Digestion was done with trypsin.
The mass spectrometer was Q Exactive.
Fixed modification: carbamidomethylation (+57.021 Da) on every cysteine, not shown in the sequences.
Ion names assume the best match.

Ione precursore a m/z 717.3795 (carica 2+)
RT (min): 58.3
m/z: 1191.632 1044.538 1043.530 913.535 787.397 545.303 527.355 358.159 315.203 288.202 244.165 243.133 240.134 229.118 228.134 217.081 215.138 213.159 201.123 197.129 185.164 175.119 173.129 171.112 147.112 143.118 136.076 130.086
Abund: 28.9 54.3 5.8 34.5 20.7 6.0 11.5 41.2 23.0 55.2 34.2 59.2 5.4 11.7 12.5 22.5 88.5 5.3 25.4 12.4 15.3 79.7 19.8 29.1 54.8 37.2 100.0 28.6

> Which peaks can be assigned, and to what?
147.112 y1, 244.165 y2, 315.203 y3, 527.355 y5, 913.535 y9, 1191.632 y11, 243.133 b2, 358.159 b3, 130.086 y1-NH3, 215.138 a2, 143.118 internal VA-CO, 171.112 internal VA, 185.164 internal VI-CO, 201.123 internal EV-CO, 213.159 internal VI, 229.118 internal EV, 136.076 Imm-Y

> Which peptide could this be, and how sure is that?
{"LEDYSAEVIVAPK": "99%"}

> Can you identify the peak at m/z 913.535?
You are looking at y9 at m/z 913.535, which corresponds to the last 9 residues (SAEVIVAPK), charge 1+.